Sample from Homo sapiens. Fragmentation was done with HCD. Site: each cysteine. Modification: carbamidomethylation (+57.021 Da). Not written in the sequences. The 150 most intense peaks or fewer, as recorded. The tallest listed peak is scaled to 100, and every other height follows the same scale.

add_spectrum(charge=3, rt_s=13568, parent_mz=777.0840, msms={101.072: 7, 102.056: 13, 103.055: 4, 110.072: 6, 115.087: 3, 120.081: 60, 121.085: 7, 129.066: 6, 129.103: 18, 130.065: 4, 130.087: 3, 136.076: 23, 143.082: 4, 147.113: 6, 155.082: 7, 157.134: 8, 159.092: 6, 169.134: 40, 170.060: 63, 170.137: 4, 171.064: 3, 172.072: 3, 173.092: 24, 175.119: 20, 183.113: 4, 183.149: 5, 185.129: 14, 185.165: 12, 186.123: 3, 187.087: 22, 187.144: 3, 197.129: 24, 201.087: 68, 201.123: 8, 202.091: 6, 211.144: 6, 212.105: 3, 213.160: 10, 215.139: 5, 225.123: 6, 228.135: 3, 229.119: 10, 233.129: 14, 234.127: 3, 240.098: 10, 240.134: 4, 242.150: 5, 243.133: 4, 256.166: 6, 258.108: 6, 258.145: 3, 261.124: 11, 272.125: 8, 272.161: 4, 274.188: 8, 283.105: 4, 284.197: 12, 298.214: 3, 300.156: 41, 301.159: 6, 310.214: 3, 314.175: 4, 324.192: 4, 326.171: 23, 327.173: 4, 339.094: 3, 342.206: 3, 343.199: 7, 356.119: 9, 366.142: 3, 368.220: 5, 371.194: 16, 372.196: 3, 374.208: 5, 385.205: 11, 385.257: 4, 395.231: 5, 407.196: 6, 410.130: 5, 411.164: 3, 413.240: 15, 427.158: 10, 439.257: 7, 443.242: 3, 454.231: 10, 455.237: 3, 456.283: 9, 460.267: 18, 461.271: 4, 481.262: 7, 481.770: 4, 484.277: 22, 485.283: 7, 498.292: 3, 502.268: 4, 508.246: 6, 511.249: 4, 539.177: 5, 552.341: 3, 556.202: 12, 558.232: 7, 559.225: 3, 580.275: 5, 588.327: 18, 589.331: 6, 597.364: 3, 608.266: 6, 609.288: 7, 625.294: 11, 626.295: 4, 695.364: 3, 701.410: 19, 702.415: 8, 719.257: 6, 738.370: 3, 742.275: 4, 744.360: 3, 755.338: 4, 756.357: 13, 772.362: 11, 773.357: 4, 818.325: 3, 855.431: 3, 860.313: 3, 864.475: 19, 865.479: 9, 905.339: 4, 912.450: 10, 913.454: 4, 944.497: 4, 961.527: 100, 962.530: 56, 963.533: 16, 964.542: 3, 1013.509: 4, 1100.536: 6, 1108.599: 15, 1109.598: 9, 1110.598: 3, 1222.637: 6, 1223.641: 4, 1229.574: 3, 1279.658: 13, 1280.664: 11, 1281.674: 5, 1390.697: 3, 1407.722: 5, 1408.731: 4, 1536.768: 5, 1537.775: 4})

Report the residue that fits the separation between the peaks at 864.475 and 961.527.
It works out to 97.052, which fits proline (P) (residue mass 97.053).

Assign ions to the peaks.
y1 +R	175.119
y2 +V	274.188
y3 +W	460.267
y4 +Q	588.327
y5 +L	701.410
y6 +Y	864.475
y7 +P	961.527
y7++	481.262
y8 +F	1108.599
y9 +N	1222.637
y10 +G	1279.658
y11 +Q	1407.722
y12 +E	1536.768
b2 +AE	201.087
b3 +V	300.156
b4 +I	413.240
b5 +A	484.277
b6 +L	597.364
y3-NH3	443.242
y7-NH3	944.497
y11-NH3	1390.697
b4-H2O	395.231
a2	173.092
a3	272.161
a5	456.283
int IA-CO	157.134
int PV-CO	169.134
int GN	172.072
int LP-CO	183.149
int IA	185.129
int VI-CO	185.165
int PV	197.129
int EV-CO	201.123
int LP	211.144
int VI	213.160
int EV	229.119
int PY-CO	233.129
int EQ-H2O	240.098
int LQ	242.150
int EQ	258.108
int PY	261.124
int VIA	284.197
int IAL	298.214
int LPV	310.214
int EVI-H2O	324.192
int PVE	326.171
int EVI	342.206
int PYL	374.208
int LPVE	439.257
int PVEQ	454.231
int PYLQ	502.268
int PVEQG	511.249
int PVEQGN	625.294
Imm-Q	101.072
Imm-E	102.056
Imm-F	120.081
Imm-Y	136.076
Imm-W	159.092
Imm-F isotope	121.085
int PV-CO isotope	170.137
b2 isotope	202.091
b3 isotope	301.159
int PVE isotope	327.173
int PVEQ isotope	455.237
y3 isotope	461.271
b5 isotope	485.283
y4 isotope	589.331
int PVEQGN isotope	626.295
y5 isotope	702.415
y6 isotope	865.479
y7 isotope	962.530
y7 2nd isotope	963.533
y7 3rd isotope	964.542
y8 isotope	1109.598
y8 2nd isotope	1110.598
y9 isotope	1223.641
y10 isotope	1280.664
y10 2nd isotope	1281.674
y11 isotope	1408.731
y12 isotope	1537.775

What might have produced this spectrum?
AEVIALPVEQGNFPYLQWVR
Posterior probability: 99%

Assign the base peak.
m/z 961.527 = y7; the last 7 residues (PYLQWVR), charge 1+.

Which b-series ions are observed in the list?
b2, b3, b4, b5 and b6.

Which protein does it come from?
Protein CutA (CUTA, O60888), residues 146 to 165.